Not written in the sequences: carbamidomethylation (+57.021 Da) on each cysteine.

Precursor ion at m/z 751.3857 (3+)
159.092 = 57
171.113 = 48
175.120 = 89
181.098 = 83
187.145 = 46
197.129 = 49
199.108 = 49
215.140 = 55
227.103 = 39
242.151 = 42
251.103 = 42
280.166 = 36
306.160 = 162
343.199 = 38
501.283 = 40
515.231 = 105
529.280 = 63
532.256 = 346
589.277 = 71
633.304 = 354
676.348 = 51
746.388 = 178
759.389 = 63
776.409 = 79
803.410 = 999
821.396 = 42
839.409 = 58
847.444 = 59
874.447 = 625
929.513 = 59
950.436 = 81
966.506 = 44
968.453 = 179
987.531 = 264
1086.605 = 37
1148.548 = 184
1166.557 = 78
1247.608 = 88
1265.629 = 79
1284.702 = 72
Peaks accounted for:
175.12	y1 +R
306.16	y2 +M
532.26	y4 +PE
633.30	y5 +T
746.39	y6 +I
803.41	y7 +G
874.45	y8 +A
987.53	y9 +L
1086.61	y10 +V
1284.70	y12 +PT
215.14	b2 +LT
343.20	b4 +AG
529.28	b5 +W
676.35	b6 +F
839.41	b7 +Y
968.45	b8 +E
1166.56	b10 +PT
1265.63	b11 +V
515.23	y4-17
197.13	b2-18
821.40	b7-18
950.44	b8-18
1148.55	b10-18
1247.61	b11-18
187.15	a2
501.28	a5
171.11	GI internal
181.10	PT-18 internal
199.11	PT internal
227.10	EP internal
242.15	LAG internal
159.09	immonium W
Proposed peptide: LTAGWFYEPTVLAGITPEMR (confidence 99%)
Theoretical neutral mass: 2251.1347 Da | Mass error: +0.2 ppm | Species: Streptomyces rimosus

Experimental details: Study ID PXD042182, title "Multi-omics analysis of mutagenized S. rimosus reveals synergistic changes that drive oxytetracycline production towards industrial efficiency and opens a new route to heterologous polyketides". This one is from Streptomyces rimosus subsp. rimosus. The sample: material: cells. Cleavage enzyme: trypsin. Spectra from Q Exactive HF. Processing: isotope clusters collapsed and converted to charge 1; other peaks left as measured.